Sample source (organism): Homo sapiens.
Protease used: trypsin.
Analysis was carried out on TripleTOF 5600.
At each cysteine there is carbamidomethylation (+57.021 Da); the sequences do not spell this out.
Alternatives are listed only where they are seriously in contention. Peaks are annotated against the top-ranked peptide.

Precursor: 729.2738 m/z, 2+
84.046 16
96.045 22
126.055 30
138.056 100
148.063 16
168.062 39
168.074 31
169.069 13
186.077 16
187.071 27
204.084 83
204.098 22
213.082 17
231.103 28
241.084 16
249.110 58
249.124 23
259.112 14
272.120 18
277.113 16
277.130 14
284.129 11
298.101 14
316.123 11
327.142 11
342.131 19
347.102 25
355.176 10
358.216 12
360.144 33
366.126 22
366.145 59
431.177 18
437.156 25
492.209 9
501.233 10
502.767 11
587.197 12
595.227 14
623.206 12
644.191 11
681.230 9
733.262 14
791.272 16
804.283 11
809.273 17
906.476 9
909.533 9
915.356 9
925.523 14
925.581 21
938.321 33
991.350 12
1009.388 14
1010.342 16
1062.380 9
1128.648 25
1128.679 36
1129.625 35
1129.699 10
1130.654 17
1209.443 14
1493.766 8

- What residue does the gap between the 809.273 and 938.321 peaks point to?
  The difference is 129.048, which corresponds to glutamate (E), residue mass 129.043.

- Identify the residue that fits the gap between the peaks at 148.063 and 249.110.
  Spacing 101.047 -> threonine (T), residue mass 101.048.

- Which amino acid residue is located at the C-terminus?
  Glutamate [E].

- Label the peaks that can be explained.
  148.06: y1
249.11: y2
277.11: b2
437.16: b3
623.21: b5
809.27: b7
938.32: b8
1209.44: b11
360.14: y3-H2O
431.18: y4-H2O
259.11: b2-H2O
791.27: b7-H2O
991.35: b9-H2O
1062.38: b10-H2O
249.12: a2
347.10: internal ECG

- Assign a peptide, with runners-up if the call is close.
  1. FECGEGEEAAETE	99%

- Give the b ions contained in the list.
  b2, b3, b5, b7, b8 and b11.

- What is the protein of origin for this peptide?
  Elongation factor Ts, mitochondrial (TSFM, P43897), residues 313 to 325.

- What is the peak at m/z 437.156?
  m/z 437.156 is identified as b3, representing the first 3 residues (FEC), charge 1+.

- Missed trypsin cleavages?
  None present.